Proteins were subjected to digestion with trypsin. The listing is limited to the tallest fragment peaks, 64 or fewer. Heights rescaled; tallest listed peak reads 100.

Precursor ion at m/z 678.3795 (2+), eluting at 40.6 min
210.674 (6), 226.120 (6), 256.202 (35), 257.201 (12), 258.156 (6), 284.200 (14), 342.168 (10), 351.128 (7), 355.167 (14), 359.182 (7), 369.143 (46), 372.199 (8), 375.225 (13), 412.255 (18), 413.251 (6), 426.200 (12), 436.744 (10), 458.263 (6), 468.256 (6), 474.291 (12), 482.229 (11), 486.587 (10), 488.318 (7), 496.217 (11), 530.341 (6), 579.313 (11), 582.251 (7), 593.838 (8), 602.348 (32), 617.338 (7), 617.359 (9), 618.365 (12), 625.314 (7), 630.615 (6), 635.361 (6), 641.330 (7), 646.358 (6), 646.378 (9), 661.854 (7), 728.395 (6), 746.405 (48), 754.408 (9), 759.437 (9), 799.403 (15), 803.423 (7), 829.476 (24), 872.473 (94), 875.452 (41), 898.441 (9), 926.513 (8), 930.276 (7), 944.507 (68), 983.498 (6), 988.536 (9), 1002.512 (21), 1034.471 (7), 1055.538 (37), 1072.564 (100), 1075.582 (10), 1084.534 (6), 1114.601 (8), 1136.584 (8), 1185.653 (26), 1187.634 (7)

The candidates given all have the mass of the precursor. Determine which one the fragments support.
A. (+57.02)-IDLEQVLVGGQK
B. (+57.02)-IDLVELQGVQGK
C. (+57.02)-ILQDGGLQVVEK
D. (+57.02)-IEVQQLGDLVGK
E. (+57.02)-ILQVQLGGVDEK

Answer: C
Matched b and y ion counts: 1 for A, 1 for B, 11 for C, 2 for D and 5 for E.

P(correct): 85%
Annotated peaks: 256.202: a2, 284.200: b2, 375.225: y3, 412.255: b3, 474.291: y4, 602.348: y5, 641.330: b6, 754.408: b7, 829.476: y8, 944.507: y9, 1055.538: y10-17, 1072.564: y10, 1185.653: y11